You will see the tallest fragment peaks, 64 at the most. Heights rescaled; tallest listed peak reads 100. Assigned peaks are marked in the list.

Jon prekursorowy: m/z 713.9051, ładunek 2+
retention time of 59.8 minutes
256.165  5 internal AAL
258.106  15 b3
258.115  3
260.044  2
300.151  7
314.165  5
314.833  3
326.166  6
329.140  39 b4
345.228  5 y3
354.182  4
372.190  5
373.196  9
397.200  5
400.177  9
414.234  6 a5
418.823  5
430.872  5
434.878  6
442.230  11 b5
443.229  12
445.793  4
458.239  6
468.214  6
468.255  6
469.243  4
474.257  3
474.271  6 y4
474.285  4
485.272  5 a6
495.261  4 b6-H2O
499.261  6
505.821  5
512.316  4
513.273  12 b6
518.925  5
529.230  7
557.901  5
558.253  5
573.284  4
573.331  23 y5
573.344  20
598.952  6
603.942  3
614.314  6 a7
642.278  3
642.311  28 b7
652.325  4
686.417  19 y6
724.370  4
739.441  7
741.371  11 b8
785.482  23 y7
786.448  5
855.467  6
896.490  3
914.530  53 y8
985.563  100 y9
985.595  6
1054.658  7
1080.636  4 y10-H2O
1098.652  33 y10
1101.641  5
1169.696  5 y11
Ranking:
* DAAALAEVLVEAVR [90%]
Mods: none | Calculated mass: 1425.7827 Da | Mass error: +9.0 ppm | Matched intensity: 63% | Backbone bonds with an ion: 9 of 13 | Protein match: 2-polyprenyl-6-methoxyphenol hydroxylase (CCNA_00106, A0A0H3C4H9) | Taxon: Caulobacter vibrioides | Measured neutral mass: 1425.796 Da | Residues whose order the peaks leave open: D1-A3, A12-R14

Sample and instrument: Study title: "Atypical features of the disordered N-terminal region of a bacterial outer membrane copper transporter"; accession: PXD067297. Origin (species): Caulobacter vibrioides NA1000. Sample details: strain: NA1000; medium: PYE. Peptides were produced with trypsin as the protease. Instrument of acquisition: timsTOF Pro.